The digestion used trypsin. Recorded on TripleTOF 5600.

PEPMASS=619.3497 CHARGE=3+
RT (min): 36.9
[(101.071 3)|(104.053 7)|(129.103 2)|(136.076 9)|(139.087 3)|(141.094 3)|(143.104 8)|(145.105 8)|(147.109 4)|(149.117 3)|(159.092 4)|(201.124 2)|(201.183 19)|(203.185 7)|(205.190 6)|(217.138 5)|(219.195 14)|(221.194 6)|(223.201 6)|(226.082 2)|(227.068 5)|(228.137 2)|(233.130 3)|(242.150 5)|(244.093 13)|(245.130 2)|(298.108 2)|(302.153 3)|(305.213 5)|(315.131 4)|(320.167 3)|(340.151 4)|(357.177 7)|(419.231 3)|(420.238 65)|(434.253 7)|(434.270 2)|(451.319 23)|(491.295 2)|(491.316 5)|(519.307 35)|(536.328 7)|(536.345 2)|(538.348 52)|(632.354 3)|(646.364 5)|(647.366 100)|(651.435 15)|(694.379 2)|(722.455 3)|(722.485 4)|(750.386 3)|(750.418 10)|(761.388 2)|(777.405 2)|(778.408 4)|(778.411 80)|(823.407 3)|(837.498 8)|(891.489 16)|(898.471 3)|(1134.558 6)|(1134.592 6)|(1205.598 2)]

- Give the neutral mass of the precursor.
  Taking the proton mass 1.00728 off the m/z and then multiplying by 3 gives 1855.027 Da.

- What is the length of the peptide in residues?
  11 residues in total.

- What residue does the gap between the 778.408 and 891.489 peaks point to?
  The residue matching the gap of 113.081 is leucine or isoleucine (L/I), residue mass 113.084.

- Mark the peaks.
  451.319 (y1), 538.348 (y2), 651.435 (y3), 837.498 (y5), 420.238 (b1), 519.307 (b2), 647.366 (b3), 778.408 (b4), 891.489 (b5), 761.388 (b4-NH3), 491.316 (a2), 201.124 (internal IS), 217.138 (internal ML-CO), 228.137 (internal VQ), 242.150 (internal LQ), 244.093 (internal QD), 245.130 (internal ML), 315.131 (internal QDA), 357.177 (internal LQD), 101.071 (immonium Q), 104.053 (immonium M), 305.213 (cleaved tag)

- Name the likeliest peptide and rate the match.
  [iTRAQ8plex]-DVQMLQDAISK[iTRAQ8plex] - 99%

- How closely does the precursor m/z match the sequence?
  The expected m/z is 619.3518, making the error -3.3 ppm.